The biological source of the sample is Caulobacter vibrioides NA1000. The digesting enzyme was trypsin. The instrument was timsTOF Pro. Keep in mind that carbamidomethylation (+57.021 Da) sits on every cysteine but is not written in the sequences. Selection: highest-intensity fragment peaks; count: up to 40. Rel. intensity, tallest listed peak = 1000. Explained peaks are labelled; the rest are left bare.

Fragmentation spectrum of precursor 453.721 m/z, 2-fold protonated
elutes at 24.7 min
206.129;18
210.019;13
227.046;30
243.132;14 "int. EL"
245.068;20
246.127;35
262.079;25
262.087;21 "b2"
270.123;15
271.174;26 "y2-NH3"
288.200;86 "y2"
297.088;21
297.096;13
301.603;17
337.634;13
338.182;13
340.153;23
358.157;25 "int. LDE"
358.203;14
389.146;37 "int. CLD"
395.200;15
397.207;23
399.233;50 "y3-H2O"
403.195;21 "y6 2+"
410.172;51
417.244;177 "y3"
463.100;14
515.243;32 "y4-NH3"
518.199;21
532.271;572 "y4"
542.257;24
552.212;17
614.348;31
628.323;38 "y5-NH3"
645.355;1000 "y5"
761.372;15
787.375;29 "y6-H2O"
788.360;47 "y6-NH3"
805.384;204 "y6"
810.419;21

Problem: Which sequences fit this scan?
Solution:
1. TCLDELR	near certain, 99%

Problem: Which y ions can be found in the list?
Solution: y2, y3, y4, y5 and y6.

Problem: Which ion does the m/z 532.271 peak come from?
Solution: At m/z 532.271: y4, corresponding to the last 4 residues (DELR), charge 1+.